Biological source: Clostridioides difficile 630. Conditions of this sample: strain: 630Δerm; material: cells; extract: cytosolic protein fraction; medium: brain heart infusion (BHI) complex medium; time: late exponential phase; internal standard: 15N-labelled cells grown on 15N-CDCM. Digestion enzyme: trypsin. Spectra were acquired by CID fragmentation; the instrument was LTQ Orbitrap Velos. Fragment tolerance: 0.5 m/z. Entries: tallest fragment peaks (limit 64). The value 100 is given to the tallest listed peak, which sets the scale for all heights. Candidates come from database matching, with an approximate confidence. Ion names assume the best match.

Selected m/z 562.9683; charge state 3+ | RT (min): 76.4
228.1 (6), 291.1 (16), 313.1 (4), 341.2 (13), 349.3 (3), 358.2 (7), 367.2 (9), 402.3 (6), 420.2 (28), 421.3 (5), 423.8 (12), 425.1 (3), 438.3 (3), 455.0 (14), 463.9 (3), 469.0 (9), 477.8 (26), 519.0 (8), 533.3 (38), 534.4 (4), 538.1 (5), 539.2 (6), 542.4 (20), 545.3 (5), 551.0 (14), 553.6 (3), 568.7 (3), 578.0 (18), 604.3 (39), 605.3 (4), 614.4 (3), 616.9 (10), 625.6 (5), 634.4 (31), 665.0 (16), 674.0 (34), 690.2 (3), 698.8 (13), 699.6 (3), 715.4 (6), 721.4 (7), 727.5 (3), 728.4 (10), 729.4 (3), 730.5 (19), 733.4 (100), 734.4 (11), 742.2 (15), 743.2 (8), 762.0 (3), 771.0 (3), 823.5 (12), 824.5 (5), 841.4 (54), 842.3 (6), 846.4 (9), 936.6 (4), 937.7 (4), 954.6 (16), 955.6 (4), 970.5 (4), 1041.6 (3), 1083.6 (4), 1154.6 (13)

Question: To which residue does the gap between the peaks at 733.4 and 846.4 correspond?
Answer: Taking the difference yields 113.0, in agreement with leucine or isoleucine (L/I), residue mass 113.1.

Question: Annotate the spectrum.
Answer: 291.1 = y3 | 420.2 = y4 | 533.3 = y5 | 604.3 = y6 | 733.4 = y7 | 367.2 = y7^2 | 846.4 = y8 | 423.8 = y8^2 | 616.9 = y12^2 | 674.0 = y13^2 | 730.5 = y14^2 | 228.1 = b3 | 341.2 = b4 | 728.4 = b8 | 841.4 = b9 | 954.6 = b10 | 477.8 = b10^2 | 1083.6 = b11 | 542.4 = b11^2 | 1154.6 = b12 | 578.0 = b12^2 | 634.4 = b13^2 | 698.8 = b14^2 | 742.2 = b15^2 | 771.0 = b16^2 | 402.3 = y4-18 | 715.4 = y7-18 | 665.0 = y13-18^2 | 539.2 = b6-17 | 823.5 = b9-18 | 936.6 = b10-18 | 469.0 = b10-18^2 | 568.7 = b12-18^2 | 762.0 = b16-18^2 | 534.4 = y5 iso1 | 605.3 = y6 iso1 | 729.4 = b8 iso1 | 734.4 = y7 iso1 | 824.5 = b9-18 iso1 | 842.3 = b9 iso1 | 955.6 = b10 iso1

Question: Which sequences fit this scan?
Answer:
1. GGLINTGDLIEALESGK, confident

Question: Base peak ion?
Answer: m/z: 733.4 | Ion: y7 | Description: the last 7 residues (EALESGK), charge 1+

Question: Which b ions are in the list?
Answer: b3, b4, b8, b9, b10, b11, b12, b13, b14, b15 and b16.